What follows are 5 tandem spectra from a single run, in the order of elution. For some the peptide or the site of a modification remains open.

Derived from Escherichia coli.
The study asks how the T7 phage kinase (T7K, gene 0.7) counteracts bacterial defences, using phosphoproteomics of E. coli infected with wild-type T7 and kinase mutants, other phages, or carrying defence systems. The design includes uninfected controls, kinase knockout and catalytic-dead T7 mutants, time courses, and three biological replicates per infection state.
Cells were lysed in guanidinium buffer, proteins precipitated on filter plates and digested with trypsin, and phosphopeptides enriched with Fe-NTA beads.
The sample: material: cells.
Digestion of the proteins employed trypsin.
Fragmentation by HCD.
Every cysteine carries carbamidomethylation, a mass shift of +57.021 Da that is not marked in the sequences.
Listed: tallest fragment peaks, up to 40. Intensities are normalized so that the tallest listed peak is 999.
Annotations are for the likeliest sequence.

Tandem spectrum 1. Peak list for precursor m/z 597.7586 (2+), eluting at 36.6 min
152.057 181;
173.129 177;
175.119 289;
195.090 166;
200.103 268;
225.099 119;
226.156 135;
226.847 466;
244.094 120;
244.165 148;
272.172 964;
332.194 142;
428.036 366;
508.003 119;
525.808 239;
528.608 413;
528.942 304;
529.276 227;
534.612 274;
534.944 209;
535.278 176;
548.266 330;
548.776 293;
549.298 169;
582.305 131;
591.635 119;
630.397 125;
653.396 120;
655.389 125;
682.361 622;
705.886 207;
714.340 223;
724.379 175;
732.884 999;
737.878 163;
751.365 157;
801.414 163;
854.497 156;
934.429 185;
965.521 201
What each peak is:
* 175.119 = y1+
* 272.172 = y2+
* 714.340 = y6+
* 934.429 = y8+
What it could be:
1. EMGYTEPDPR (strong)
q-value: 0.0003; Protein match: Bifunctional aspartokinase/homoserine dehydrogenase 1 (thrA, P00561)

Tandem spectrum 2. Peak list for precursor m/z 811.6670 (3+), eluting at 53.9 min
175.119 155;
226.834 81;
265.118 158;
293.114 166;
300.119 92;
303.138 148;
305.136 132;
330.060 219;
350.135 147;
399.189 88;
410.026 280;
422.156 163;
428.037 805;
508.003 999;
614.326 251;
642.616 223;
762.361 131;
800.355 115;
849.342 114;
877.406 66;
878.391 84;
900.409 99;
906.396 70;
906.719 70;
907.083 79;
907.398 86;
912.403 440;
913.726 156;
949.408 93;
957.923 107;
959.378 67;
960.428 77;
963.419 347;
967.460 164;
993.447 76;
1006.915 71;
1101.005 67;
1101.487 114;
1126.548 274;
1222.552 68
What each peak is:
* 175.119 = y1+
* 350.135 = b3+
* 614.326 = y6-H3PO4+
* 800.355 = y16-H3PO4++
* 849.342 = y16++
* 900.409 = y18-H3PO4++
* 949.408 = y18++
* 957.923 = y19-H3PO4++
* 993.447 = y20-H3PO4++
* 1006.915 = y19++
What it could be:
1. ADYADSLTENGTHGSDSVES[Phospho]AAR (moderate)

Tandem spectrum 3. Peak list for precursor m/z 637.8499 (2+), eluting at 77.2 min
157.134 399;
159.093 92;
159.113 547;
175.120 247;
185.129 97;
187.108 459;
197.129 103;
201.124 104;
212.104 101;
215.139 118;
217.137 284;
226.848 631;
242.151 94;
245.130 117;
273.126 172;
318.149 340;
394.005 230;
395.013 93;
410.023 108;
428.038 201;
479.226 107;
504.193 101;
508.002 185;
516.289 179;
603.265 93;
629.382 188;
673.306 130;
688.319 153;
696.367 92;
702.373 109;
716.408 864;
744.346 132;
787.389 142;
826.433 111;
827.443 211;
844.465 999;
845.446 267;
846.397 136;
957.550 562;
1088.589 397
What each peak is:
* 159.113 = a2+
* 175.120 = y1+
* 187.108 = b2+
* 201.124 = internal SL
* 217.137 = internal ML-CO
* 242.151 = internal LQ
* 245.130 = internal ML
* 318.149 = b3+
* 516.289 = y4+
* 716.408 = y6+
* 827.443 = y7-NH3+
* 844.465 = y7+
* 957.550 = y8+
* 1088.589 = y9+
What it could be:
1. SVMLQSLNNIR (very strong)
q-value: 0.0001; Protein match: DNA-binding protein StpA (stpA, P0ACG2)

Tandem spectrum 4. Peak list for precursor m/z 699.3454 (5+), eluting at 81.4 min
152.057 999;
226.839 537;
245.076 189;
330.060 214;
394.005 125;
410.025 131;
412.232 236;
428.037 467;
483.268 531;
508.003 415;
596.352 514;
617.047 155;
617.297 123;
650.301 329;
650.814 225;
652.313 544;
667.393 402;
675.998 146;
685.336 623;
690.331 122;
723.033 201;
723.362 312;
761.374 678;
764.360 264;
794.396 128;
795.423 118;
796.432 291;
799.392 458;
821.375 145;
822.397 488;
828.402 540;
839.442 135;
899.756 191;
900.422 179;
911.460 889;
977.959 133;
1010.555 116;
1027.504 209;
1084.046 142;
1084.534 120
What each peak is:
* 245.076 = internal DE
* 412.232 = y4+
* 483.268 = y5+
* 596.352 = y6+
* 652.313 = b17+++
* 667.393 = y7+
* 685.336 = b18+++
* 723.033 = b19+++
* 723.362 = b19+++ iso1
* 761.374 = b20+++
* 764.360 = b13++
* 796.432 = y8+
* 799.392 = b21+++
* 821.375 = b7+
* 828.402 = b22+++
* 899.756 = b24+++
* 911.460 = y9+
* 977.959 = b17++
* 1027.504 = b18++
* 1084.046 = b19++
What it could be:
1. RPGMYTDTTRPNHLGQEVIDNSVDEALAGHAK (strong)
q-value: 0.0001; Protein match: DNA topoisomerase 4 subunit B (parE, P20083)

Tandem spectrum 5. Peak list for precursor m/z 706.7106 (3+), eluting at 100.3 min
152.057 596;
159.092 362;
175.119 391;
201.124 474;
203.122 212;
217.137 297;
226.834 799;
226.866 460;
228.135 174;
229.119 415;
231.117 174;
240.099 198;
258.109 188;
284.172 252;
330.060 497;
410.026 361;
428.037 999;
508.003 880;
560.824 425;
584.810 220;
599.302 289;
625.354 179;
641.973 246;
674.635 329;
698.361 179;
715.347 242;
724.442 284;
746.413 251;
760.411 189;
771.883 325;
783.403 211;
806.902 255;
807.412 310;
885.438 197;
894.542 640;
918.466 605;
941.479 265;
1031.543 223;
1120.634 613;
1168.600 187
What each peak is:
* 201.124 = a2+
* 229.119 = b2+
* 284.172 = y2+
* 560.824 = y10++
* 599.302 = b5+
* 698.361 = b6+
* 724.442 = y6+
* 760.411 = y14++
* 894.542 = y8+
* 1120.634 = y10+
What it could be:
1. VEEQLVGENPEGLVDLIHK (strong)
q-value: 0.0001; Protein match: Signal transduction histidine-protein kinase BarA (barA, P0AEC7)